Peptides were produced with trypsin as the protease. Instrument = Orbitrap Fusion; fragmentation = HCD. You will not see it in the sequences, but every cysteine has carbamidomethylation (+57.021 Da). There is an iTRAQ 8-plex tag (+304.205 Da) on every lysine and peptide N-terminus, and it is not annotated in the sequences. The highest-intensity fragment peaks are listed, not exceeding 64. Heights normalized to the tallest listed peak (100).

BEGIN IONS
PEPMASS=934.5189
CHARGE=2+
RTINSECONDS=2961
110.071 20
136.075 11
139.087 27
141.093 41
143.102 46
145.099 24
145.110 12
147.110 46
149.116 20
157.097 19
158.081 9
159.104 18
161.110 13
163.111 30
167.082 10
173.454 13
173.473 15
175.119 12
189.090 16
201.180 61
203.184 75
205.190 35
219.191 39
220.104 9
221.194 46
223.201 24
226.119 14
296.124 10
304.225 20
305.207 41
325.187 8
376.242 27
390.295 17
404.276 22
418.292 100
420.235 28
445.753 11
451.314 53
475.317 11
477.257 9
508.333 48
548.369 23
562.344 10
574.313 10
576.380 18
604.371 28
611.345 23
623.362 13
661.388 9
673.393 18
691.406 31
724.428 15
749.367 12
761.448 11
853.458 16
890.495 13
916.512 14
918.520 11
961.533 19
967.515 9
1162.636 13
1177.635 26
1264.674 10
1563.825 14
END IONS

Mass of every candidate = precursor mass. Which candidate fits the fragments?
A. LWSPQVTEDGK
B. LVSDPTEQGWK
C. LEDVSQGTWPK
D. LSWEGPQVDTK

Option A, LWSPQVTEDGK. Matched b and y ions by option: 10 for A, 2 for B, 4 for C and 4 for D.

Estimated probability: 0.99
Peak assignments: 325.187 is internal PQV, 390.295 is a1, 418.292 is b1, 451.314 is y1, 508.333 is y2, 576.380 is a2, 604.371 is b2, 623.362 is y3, 673.393 is b3-H2O, 691.406 is b3, 853.458 is y5, 916.512 is b5, 1177.635 is y8, 1264.674 is y9